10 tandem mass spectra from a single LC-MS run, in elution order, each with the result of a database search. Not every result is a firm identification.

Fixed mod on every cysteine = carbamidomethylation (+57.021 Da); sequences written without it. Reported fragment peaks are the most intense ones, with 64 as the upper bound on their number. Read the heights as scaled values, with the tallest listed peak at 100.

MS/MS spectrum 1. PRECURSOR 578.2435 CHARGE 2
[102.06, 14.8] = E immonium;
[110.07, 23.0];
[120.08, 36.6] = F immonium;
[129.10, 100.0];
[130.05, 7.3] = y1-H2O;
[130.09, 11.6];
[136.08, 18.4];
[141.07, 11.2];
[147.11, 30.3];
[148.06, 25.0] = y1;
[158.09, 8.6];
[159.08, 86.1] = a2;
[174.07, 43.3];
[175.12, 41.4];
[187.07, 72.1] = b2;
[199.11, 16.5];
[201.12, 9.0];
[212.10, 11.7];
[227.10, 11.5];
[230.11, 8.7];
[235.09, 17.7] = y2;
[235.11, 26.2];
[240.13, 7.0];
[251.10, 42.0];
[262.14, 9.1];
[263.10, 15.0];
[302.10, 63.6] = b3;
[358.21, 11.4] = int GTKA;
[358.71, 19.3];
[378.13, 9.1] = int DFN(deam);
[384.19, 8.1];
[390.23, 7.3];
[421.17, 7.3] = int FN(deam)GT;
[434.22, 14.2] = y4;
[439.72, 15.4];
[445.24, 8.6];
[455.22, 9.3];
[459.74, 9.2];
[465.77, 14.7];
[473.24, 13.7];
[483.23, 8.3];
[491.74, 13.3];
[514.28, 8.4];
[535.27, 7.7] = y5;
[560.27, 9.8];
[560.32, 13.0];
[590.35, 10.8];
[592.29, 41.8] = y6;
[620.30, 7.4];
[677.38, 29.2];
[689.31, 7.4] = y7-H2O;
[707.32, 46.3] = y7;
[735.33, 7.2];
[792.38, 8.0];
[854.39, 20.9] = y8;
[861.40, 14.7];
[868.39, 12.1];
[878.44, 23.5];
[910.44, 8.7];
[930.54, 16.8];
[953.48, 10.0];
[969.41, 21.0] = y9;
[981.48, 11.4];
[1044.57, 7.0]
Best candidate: DADFN(deam)GTKASE
P(correct): 99%
Modified residues: deamidation on N5; Calculated monoisotopic mass: 1154.4728 Da; Bonds covered: 8 of 10; Observed mass: 1154.472 Da; Residues the ladder does not order: D1-A2, K8-A9

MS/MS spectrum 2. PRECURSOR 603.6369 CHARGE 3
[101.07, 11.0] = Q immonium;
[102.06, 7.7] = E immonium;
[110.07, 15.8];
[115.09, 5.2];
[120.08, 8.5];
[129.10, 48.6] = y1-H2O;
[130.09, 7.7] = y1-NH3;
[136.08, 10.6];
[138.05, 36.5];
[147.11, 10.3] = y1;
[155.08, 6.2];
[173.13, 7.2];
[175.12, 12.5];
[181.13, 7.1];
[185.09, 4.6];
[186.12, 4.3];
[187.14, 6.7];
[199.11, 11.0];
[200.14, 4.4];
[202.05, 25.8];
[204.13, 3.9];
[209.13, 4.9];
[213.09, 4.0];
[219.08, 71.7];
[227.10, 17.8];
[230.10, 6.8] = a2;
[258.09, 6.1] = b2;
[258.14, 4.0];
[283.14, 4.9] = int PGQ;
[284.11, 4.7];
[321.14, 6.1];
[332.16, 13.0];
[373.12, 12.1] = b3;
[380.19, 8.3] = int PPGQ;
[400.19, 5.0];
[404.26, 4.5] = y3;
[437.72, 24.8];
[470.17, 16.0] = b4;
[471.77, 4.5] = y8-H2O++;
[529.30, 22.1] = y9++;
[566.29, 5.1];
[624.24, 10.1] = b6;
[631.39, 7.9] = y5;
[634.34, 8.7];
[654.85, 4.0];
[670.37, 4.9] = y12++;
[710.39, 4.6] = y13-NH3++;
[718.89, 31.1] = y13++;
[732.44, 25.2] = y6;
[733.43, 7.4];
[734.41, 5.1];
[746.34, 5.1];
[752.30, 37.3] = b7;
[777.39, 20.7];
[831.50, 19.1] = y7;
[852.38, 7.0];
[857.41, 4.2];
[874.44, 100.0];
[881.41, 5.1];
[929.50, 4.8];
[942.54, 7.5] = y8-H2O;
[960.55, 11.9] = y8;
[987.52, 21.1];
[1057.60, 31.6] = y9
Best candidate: PCDPPGQPEVTNITRK
P(correct): 99%
Modified residues: only the fixed ones; Calculated monoisotopic mass: 1807.8887 Da; Bonds covered: 11 of 15; Observed mass: 1807.889 Da; Peptide ends: one end was not made by the enzyme; Residues the ladder does not order: P1-C2, P5-G6, N12-I13, T14-R15

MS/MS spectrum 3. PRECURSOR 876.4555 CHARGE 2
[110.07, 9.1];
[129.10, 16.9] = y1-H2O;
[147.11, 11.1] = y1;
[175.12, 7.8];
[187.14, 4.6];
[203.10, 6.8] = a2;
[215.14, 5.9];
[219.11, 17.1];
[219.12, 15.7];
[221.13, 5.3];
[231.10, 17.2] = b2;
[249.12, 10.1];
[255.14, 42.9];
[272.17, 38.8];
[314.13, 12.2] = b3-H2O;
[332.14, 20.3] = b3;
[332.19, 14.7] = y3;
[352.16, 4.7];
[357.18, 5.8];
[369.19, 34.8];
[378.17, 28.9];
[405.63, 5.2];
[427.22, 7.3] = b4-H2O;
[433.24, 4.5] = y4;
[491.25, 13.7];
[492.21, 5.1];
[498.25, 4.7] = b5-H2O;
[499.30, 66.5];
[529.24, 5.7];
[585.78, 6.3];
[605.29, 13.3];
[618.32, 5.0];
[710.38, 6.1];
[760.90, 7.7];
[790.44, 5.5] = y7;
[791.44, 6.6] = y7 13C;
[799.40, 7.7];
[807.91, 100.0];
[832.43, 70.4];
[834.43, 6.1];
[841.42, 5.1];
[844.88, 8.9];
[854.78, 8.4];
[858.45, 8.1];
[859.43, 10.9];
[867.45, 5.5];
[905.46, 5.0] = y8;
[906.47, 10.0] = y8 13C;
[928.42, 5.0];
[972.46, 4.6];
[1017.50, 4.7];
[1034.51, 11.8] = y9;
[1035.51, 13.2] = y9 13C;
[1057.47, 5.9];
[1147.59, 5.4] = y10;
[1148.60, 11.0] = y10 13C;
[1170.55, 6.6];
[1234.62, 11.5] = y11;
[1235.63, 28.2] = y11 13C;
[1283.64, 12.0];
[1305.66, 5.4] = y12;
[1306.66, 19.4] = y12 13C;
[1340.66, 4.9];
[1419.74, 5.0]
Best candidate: TETLASLEDTKQTNAK with an M+2 precursor
P(correct): 90%
Modified residues: none; Calculated monoisotopic mass: 1748.8792 Da; Bonds covered: 11 of 15; Observed mass: 1750.896 Da (M+2 peak); Residues the ladder does not order: T1-E2, T10-Q12, N14-A15

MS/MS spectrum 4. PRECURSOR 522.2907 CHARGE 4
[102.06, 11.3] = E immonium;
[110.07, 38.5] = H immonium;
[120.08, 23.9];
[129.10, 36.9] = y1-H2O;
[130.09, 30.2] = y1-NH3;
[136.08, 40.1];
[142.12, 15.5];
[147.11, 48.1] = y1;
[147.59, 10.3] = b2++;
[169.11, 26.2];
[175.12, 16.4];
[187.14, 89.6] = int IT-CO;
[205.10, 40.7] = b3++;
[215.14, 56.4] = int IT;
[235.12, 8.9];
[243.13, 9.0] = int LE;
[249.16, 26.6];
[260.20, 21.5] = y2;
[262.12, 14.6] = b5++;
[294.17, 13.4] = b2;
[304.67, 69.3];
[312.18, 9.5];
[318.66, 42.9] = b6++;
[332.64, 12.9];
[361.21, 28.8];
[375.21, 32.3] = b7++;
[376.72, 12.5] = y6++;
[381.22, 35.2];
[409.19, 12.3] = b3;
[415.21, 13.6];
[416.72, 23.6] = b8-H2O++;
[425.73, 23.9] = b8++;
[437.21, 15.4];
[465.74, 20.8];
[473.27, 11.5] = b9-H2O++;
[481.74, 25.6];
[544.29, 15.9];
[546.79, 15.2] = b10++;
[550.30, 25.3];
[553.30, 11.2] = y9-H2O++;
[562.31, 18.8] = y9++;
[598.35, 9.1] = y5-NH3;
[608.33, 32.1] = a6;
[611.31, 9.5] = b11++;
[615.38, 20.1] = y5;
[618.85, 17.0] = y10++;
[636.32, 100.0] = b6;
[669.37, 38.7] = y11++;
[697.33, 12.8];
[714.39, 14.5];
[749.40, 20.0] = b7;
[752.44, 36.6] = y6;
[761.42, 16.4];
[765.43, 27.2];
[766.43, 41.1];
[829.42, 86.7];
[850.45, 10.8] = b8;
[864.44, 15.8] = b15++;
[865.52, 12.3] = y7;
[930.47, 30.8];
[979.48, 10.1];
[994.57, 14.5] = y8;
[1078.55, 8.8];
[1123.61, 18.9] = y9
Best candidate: HRN(deam)GGLITLEELHQQVLK
P(correct): 98%
Modified residues: deamidation on N3; Calculated monoisotopic mass: 2085.1331 Da; Bonds covered: 14 of 17; Observed mass: 2085.134 Da; Residues the ladder does not order: H1-R2

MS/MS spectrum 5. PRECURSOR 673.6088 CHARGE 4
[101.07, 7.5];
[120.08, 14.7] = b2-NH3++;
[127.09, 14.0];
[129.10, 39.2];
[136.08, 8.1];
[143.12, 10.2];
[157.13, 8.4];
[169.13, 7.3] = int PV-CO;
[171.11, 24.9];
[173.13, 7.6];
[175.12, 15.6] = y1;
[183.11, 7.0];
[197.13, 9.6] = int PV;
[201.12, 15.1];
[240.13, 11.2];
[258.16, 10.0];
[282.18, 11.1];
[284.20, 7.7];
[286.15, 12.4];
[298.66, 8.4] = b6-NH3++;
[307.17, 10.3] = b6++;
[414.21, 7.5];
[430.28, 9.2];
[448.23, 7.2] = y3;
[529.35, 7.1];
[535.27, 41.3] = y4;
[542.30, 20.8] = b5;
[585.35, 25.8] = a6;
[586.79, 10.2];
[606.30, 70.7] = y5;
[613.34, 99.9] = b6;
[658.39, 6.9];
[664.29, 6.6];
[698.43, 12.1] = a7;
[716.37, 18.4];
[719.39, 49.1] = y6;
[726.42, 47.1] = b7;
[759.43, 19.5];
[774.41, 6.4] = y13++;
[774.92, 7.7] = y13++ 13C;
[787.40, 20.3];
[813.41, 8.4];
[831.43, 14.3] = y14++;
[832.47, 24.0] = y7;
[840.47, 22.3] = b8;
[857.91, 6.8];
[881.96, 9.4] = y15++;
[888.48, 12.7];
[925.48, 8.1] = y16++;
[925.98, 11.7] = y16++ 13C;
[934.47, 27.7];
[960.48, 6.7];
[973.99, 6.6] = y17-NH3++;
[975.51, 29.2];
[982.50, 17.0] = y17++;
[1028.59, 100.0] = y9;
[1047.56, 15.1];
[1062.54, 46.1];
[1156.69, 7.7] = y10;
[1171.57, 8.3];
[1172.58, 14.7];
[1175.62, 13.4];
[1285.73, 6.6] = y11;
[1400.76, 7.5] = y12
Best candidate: VRTANALNSTNFDEKPVIIASCLR with an M+2 precursor
P(correct): 98%
Modified residues: only the fixed ones; Calculated monoisotopic mass: 2688.4017 Da; Bonds covered: 17 of 23; Observed mass: 2690.406 Da (M+2 peak); Residues the ladder does not order: V1-N5, P16-V17, C22-L23

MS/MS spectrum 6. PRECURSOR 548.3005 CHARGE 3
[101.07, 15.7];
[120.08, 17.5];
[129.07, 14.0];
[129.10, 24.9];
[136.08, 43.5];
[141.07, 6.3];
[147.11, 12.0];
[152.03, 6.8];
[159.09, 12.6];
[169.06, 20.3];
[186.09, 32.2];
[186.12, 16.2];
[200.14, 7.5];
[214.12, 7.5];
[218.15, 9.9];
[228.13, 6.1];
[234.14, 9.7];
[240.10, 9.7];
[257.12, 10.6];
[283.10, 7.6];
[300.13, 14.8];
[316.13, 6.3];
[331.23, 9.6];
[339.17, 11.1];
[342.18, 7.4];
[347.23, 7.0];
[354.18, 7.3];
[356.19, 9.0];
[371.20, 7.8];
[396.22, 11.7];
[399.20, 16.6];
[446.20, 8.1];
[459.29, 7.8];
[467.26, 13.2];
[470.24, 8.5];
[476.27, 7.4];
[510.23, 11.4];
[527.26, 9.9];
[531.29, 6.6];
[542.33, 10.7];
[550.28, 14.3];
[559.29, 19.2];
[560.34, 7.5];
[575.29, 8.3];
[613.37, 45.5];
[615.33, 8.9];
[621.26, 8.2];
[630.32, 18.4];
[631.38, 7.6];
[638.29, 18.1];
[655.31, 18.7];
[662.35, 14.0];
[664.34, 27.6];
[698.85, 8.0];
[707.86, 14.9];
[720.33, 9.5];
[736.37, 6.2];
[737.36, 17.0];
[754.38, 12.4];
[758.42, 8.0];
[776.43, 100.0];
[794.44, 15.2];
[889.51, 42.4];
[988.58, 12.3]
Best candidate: unassigned
Observed mass: 1641.880 Da

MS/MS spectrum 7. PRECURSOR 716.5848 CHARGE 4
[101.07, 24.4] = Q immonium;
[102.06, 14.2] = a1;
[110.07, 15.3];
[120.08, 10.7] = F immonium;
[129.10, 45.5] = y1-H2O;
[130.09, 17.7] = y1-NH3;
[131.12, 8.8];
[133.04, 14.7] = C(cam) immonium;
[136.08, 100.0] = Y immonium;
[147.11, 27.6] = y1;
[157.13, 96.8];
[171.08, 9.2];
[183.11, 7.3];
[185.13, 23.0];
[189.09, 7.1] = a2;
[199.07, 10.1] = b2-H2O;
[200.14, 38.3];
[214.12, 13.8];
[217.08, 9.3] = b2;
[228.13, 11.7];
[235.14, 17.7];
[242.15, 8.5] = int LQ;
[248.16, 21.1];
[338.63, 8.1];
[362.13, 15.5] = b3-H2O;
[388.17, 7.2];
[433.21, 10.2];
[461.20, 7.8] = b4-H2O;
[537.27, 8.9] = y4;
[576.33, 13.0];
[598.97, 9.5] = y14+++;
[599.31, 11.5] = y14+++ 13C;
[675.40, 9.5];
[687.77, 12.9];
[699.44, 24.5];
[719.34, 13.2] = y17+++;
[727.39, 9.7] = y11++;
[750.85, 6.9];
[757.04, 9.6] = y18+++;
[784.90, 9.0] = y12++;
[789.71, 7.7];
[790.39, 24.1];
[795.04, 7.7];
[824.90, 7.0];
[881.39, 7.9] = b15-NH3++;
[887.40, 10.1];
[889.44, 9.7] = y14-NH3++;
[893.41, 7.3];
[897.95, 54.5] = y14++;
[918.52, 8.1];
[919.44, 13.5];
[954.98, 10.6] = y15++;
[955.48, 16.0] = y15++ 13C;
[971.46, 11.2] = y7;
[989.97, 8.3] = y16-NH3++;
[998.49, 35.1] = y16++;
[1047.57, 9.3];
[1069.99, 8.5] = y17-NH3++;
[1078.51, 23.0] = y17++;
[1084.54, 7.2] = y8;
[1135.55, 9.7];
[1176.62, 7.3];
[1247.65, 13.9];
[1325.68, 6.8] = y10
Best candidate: ESYVN(deam)LCSNPEDKLQIYRDNFEK with an M+1 precursor
P(correct): 85%
Alternatives: ESYVNLCSNPEDKLQIYRDNFEK with an M+2 precursor (prob. 5%)
Modified residues: deamidation on N5; Calculated monoisotopic mass: 2861.3178 Da; Bonds covered: 13 of 22; Observed mass: 2862.310 Da (M+1 peak); Residues the ladder does not order: E1-S2, Y3-N5, P10-E11, L14-Q15, Y17-D19, N20-E22

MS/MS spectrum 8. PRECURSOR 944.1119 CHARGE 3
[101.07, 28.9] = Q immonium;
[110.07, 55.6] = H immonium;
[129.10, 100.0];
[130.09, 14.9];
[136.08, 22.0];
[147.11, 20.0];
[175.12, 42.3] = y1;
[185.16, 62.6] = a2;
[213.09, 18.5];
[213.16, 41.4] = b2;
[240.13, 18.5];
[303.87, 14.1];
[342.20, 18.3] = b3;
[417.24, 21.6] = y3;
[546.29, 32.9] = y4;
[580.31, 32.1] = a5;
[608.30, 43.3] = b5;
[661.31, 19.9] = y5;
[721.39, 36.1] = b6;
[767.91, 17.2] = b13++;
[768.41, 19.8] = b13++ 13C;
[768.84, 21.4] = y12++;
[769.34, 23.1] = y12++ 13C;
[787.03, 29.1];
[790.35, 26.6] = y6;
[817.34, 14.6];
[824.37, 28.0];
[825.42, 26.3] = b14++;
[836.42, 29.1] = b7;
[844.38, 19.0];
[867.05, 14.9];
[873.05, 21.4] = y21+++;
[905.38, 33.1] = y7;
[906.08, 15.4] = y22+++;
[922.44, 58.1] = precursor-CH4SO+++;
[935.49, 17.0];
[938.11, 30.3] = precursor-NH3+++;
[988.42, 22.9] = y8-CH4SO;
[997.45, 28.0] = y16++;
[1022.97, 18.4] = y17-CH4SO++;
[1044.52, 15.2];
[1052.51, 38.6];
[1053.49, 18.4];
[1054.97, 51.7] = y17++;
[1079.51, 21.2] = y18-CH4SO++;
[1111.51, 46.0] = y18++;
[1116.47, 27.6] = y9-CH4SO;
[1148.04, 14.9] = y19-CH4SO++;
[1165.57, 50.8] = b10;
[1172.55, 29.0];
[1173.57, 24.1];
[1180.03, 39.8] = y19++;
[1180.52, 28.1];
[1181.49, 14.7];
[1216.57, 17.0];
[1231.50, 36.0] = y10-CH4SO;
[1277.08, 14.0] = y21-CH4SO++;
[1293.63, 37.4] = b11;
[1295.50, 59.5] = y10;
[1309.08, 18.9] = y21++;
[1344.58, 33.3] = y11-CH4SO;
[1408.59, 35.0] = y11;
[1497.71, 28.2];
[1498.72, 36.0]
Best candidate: LVEEHLDSEIQKLDQM(ox)DEDELER with an M+1 precursor
P(correct): 99%
Modified residues: oxidation on M16; Calculated monoisotopic mass: 2828.3022 Da; Bonds covered: 18 of 22; Observed mass: 2829.314 Da (M+1 peak); Residues the ladder does not order: S8-I10, Q15-M16, L21-E22

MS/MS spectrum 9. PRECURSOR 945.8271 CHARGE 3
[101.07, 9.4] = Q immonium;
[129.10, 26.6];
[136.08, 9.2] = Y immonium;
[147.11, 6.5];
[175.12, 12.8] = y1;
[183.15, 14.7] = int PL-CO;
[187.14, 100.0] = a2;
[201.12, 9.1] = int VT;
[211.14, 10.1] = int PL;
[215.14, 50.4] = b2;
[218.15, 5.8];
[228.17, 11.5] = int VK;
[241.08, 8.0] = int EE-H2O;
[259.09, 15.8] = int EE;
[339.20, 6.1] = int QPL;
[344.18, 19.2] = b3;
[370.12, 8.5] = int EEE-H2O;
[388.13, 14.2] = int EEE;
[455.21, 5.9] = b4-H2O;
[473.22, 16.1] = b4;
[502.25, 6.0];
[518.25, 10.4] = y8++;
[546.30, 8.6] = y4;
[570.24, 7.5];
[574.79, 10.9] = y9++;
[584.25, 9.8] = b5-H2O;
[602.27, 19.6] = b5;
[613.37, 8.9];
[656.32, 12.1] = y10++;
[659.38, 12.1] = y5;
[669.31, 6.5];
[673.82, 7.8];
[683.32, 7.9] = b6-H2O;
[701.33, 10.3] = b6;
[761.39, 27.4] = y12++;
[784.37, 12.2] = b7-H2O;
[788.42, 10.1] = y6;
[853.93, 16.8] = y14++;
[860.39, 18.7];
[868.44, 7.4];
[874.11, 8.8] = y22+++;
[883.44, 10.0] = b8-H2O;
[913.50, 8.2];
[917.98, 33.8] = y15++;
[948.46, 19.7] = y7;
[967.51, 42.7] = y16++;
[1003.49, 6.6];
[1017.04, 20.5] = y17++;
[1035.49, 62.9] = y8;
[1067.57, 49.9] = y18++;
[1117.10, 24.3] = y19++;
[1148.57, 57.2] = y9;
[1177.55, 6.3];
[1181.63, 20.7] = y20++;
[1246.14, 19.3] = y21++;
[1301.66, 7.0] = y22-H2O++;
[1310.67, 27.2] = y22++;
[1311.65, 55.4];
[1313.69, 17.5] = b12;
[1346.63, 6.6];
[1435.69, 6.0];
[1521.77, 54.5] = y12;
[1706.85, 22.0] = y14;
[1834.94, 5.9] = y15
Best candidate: TLEEEVTVVKGQPLYLSCELNKER with an M+1 precursor
P(correct): 99%
Modified residues: only the fixed ones; Calculated monoisotopic mass: 2833.4532 Da; Bonds covered: 18 of 23; Observed mass: 2834.459 Da (M+1 peak); Residues the ladder does not order: T1-L2, G11-Q12, P13-L14, N21-E23

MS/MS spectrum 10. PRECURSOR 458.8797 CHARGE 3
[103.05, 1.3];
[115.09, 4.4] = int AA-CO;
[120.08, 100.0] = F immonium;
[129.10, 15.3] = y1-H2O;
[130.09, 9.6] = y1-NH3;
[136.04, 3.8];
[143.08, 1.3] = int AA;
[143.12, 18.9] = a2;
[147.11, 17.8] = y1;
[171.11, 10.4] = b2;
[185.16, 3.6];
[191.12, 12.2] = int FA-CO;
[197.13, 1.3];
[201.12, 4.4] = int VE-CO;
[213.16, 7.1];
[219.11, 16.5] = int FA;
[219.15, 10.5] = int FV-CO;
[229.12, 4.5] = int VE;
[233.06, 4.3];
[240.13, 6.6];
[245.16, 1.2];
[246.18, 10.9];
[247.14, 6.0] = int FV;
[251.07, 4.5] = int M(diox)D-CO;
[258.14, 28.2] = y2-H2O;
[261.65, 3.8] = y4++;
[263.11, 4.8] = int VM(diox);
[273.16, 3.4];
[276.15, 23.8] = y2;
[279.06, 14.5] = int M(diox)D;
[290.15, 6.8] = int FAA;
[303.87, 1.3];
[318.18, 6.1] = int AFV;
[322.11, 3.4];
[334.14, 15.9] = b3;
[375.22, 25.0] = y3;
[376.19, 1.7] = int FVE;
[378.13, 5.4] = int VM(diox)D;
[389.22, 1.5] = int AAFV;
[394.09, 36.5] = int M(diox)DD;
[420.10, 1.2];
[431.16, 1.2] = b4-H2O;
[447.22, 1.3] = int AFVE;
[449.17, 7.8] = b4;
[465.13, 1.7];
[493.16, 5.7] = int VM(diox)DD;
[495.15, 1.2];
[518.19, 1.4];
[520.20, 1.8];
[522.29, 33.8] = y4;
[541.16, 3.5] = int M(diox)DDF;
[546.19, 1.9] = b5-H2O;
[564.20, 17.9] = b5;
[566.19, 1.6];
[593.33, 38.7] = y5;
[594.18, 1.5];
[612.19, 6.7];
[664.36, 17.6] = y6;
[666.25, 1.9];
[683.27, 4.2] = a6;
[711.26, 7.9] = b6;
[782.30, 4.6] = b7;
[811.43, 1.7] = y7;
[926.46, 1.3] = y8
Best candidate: AVM(diox)DDFAAFVEK
P(correct): 90%
Modified residues: dioxidation on M3; Calculated monoisotopic mass: 1373.6173 Da; Bonds covered: 10 of 11; Observed mass: 1373.617 Da; Residues the ladder does not order: A1-V2

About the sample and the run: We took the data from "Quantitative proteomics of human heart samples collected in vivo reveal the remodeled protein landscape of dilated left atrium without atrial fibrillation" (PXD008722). Organism(s): Homo sapiens. The sample: material: right atrium biopsy; clinical group: mitral valve regurgitation; fraction: 3. Peptides were produced with trypsin as the protease. Instrument: Q Exactive, HCD.